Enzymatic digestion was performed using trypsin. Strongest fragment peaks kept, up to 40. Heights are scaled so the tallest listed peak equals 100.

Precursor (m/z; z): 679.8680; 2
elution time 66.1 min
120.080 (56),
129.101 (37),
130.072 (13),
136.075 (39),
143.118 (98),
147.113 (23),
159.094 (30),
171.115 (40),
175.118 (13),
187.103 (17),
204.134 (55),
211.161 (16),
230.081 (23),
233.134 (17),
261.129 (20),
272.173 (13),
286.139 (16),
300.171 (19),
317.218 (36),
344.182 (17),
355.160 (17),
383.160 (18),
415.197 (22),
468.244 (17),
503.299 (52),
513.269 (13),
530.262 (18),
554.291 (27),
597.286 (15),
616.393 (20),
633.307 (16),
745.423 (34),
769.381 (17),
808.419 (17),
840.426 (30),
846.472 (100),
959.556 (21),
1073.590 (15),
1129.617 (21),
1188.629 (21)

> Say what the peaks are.
y1+ +K 147.113 | y2+ +G 204.134 | y3+ +L 317.218 | y4+ +W 503.299 | y6+ +EI 745.423 | y7+ +T 846.472 | y8+ +L 959.556 | y9+ +N 1073.590 | y10+ +D 1188.629 | b2+ +GL 171.115 | b3+ +D 286.139 | b5+ +NL 513.269 | y1-H2O+ 129.101 | b4-NH3+ 383.160 | b6-NH3+ 597.286 | a2+ 143.118 | int IW 300.171 | int LTE 344.182 | int TEIW 530.262 | immonium W 159.094

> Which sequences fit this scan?
GLDNLTEIWLGK (firm, 99%)

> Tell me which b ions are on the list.
b2, b3 and b5.

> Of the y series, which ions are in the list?
y1, y2, y3, y4, y6, y7, y8, y9 and y10.

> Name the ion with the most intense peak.
It is y7+ at m/z 846.472: the last 7 residues (TEIWLGK), charge 1+.

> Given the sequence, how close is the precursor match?
Computed m/z 679.8694, giving -2.0 ppm error.